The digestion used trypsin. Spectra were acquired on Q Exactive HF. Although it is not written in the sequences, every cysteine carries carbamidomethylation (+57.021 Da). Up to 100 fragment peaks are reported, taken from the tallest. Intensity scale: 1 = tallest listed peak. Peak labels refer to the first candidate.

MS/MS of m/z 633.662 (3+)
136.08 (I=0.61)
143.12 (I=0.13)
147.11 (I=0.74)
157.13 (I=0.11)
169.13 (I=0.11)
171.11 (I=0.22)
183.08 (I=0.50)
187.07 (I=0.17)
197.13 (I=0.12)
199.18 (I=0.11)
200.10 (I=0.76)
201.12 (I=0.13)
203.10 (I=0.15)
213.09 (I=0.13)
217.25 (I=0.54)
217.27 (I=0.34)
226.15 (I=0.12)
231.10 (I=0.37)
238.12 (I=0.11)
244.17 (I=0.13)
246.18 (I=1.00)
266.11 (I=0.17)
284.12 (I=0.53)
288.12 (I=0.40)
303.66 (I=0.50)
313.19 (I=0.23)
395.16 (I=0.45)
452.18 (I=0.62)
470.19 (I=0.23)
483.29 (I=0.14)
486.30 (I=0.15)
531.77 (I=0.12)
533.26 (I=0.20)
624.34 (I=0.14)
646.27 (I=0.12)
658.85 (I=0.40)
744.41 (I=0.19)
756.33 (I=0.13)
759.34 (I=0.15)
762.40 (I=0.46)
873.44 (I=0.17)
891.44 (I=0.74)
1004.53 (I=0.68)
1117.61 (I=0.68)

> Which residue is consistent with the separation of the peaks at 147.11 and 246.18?
Between the peaks lies a gap of 99.07, matching valine (V), for which the residue mass is 99.07.

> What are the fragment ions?
y(1) +K = 147.11; y(2) +V = 246.18; y(5) +GDD = 533.26; y(7) +TK = 762.40; y(8) +E = 891.44; y(9) +I = 1004.53; y(10) +L = 1117.61; y(12)++ +AQ = 658.85; b(2) +(-17.03)-QA = 183.08; b(3) +T = 284.12; b(5) +EG = 470.19; y(8)-H2O = 873.44; b(3)-H2O = 266.11; b(4)-H2O = 395.16; b(5)-H2O = 452.18; int. GL-CO = 143.12; int. GL = 171.11; int. EG = 187.07; int. AQ = 200.10; int. TE-CO = 203.10; int. TE-H2O = 213.09; int. TE = 231.10; int. TEG = 288.12; int. LAQ = 313.19

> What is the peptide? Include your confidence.
(-17.03)-QATEGLAQLIETKGDDVK
Match confidence: confident, 99%

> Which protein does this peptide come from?
Phosphoglucomutase (IGS65_002860, A0AAX1K4R5), residues 65 to 82.

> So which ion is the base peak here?
The peak at m/z 246.18 is y(2): the last 2 residues (VK), charge 1+.

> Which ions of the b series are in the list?
b2, b3 and b5.